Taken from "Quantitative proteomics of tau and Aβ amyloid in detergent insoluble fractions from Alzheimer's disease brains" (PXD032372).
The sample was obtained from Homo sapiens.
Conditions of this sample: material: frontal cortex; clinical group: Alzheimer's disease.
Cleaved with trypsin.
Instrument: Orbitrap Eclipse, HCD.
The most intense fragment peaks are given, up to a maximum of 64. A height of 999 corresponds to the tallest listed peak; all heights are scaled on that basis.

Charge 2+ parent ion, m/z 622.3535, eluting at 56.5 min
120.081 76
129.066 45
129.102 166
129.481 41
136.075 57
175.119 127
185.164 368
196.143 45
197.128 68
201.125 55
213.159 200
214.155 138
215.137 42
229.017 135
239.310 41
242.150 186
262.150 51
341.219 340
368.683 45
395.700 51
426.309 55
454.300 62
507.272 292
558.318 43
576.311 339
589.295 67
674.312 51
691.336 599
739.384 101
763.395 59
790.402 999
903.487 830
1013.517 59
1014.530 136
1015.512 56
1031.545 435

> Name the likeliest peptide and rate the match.
VLQIVDNTVSR, probability 99%

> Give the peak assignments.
{"y1": 175.119, "y2": 262.150, "y5": 576.311, "y6": 691.336, "y7": 790.402, "y7 2+": 395.700, "y8": 903.487, "y9": 1031.545, "b2": 213.159, "b3": 341.219, "b4": 454.300, "y6-NH3": 674.312, "y9-NH3": 1014.530, "y9-H2O 2+": 507.272, "a2": 185.164, "a4": 426.309, "int. TV": 201.125, "int. LQ-CO": 214.155, "int. LQ": 242.150}

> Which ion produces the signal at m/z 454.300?
The annotation at m/z 454.300 is b4, which stands for the first 4 residues (VLQI), charge 1+.